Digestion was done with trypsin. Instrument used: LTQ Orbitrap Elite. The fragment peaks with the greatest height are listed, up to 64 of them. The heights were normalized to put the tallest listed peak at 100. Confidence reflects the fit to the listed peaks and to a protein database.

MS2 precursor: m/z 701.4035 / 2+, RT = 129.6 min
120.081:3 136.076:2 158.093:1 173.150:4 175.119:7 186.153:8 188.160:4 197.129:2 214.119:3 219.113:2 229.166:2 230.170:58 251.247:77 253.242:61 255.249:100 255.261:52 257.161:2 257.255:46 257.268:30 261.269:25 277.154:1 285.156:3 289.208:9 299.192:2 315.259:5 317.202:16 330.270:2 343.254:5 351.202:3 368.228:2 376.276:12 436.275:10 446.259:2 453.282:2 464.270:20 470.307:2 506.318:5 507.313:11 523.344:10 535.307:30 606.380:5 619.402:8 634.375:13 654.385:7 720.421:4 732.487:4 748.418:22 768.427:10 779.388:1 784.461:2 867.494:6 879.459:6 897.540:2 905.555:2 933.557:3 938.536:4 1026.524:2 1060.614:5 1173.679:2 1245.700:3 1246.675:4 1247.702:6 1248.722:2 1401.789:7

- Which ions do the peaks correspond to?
  376.276 y1, 523.344 y2, 654.385 y3, 768.427 y4, 867.494 y5, 938.536 y6, 317.202 b1, 464.270 b2, 535.307 b3, 634.375 b4, 748.418 b5, 879.459 b6, 1026.524 b7, 506.318 y2-NH3, 446.259 b2-H2O, 289.208 a1, 436.275 a2, 507.313 a3, 606.380 a4, 720.421 a5, 1401.789 precursor, 285.156 int AVN, 120.081 immonium F, 230.170 whole tag

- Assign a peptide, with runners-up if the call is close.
  [+229.1629]-SFAVNMFK[+229.1629] [0.99]

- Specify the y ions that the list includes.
  y1, y2, y3, y4, y5 and y6.

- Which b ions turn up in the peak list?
  b1, b2, b3, b4, b5, b6 and b7.

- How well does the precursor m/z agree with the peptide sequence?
  Error +2.3 ppm vs. calculated m/z 701.4019.

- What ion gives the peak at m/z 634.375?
  The annotation at m/z 634.375 is b4, which stands for the first 4 residues (SFAV), charge 1+.